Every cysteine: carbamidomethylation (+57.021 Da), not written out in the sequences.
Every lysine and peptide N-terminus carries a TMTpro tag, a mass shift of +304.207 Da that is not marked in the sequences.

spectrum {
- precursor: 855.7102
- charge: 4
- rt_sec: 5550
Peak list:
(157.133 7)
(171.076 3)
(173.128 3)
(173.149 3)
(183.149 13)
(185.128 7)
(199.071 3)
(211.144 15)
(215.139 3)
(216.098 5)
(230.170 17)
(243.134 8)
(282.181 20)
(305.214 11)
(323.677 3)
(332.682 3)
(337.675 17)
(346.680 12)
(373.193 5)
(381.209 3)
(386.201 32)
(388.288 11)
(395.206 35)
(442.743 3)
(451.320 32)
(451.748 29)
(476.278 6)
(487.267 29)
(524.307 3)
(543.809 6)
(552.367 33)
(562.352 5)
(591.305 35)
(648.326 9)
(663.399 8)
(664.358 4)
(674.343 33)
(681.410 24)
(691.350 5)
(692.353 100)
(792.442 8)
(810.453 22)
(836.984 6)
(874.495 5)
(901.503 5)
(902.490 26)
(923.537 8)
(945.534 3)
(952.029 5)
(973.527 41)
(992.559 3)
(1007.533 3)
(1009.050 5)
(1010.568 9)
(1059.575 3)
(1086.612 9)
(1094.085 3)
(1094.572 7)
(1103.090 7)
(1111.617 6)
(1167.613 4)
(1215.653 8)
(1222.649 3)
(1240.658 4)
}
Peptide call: GNDTPLALESTNTEKETSLEETK (high, 99%)
Modifications: only the fixed ones
Calculated monoisotopic mass: 3418.8137 Da
Mass error: -0.6 ppm
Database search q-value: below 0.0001
From protein: E3 ubiquitin-protein ligase HUWE1 (HUWE1, Q7Z6Z7)
Protein positions: 1719-1741
Protein's organism: Homo sapiens
Order not shown by the fragments: G1-N2, P5-L6
Peak labels: 692.353 is b4, 973.527 is b7, 591.305 is b3, 674.343 is b4-H2O, 552.367 is y2, 451.320 is y1, 902.490 is b6, 681.410 is y3, 810.453 is y4, 282.181 is internal-PLA, 211.144 is internal-PL, 183.149 is internal-PL-CO, 305.214 is intact tag, 1086.612 is b8, 1010.568 is y6, 1215.653 is b9, 923.537 is y5, 243.134 is internal-LE, 663.399 is y3-H2O, 792.442 is y4-H2O, 1103.090 is y14²⁺, 185.128 is internal-LA, 157.133 is internal-LA-CO, 836.984 is y9²⁺, 1111.617 is y7, 476.278 is b2, 562.352 is internal-EK, 901.503 is y10²⁺, 1009.050 is y12²⁺, 874.495 is a6, 952.029 is y11²⁺, 216.098 is internal-TN, 1240.658 is y8, 1167.613 is y15²⁺, 664.358 is a4, 1059.575 is y13²⁺, 215.139 is internal-LE-CO, 992.559 is y6-H2O, 524.307 is internal-PLALE, 945.534 is a7, 1222.649 is y8-H2O, 1094.085 is y14-H2O²⁺

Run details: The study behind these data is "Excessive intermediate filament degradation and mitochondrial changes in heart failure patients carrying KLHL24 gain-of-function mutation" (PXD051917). Organism of origin: Homo sapiens. Digestion was done with trypsin. Fragmentation: HCD; instrument: Orbitrap Exploris 480.